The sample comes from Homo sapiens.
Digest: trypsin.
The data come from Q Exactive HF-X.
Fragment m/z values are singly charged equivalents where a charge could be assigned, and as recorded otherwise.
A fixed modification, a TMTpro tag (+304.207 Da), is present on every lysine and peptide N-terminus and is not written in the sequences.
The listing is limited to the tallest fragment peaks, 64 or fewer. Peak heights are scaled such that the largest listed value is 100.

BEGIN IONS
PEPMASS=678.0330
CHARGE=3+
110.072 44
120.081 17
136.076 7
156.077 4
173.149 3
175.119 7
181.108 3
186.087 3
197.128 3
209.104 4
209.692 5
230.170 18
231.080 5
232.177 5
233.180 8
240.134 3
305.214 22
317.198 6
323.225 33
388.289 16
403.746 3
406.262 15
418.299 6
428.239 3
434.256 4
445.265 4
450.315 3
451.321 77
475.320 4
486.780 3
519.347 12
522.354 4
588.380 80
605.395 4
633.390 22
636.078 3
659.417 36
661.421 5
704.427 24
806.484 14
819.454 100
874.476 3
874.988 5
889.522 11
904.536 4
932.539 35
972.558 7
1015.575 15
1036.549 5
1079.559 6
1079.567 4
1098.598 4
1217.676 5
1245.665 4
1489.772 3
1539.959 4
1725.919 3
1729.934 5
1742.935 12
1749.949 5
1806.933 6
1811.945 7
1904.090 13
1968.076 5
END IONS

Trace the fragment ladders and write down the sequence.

Neutral mass 2031.077 Da (precursor m/z 678.0330, 3+).

The y series is read from the C-terminus and starts from water plus a proton (19.018):
y1 451.321: +432.303 = K(+304.21)
y2 588.380: +137.059 = H
y3 659.417: +71.037 = A
y4 806.484: +147.067 = F
Step from the final y ion to the whole peptide (MH+): 1225.60 = a gap of unknown composition

b-ion ladder, read starting at the N-terminus, from a single proton (1.007):
b1 406.262: +405.255 = T with the terminal +304.21
b2 519.347: +113.085 = L/I
b3 633.390: +114.043 = N
b4 704.427: +71.037 = A
b5 819.454: +115.027 = D
b6 932.539: +113.085 = L/I
b7 1079.567: +147.028 = M(+15.99)

Joining the ladders at b 1079.567 and y 806.484: 147.04 = M(+15.99)

The peptide comes out as TLNADLM[Oxidation]M[Oxidation]FAHK, calculated mass 2031.078 Da. Note that the steps do not separate L from I.

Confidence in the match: near certain
Peak assignments: 451.321 -> y1 | 588.380 -> y2 | 659.417 -> y3 | 806.484 -> y4 | 403.746 -> y4++ | 406.262 -> b1 | 519.347 -> b2 | 633.390 -> b3 | 704.427 -> b4 | 819.454 -> b5 | 932.539 -> b6 | 1079.567 -> b7 | 889.522 -> y5-CH4SO | 1015.575 -> b7-CH4SO | 605.395 -> a3 | 181.108 -> int AH-CO | 186.087 -> int NA | 209.104 -> int AH | 110.072 -> imm. H | 120.081 -> imm. F | 305.214 -> cleaved tag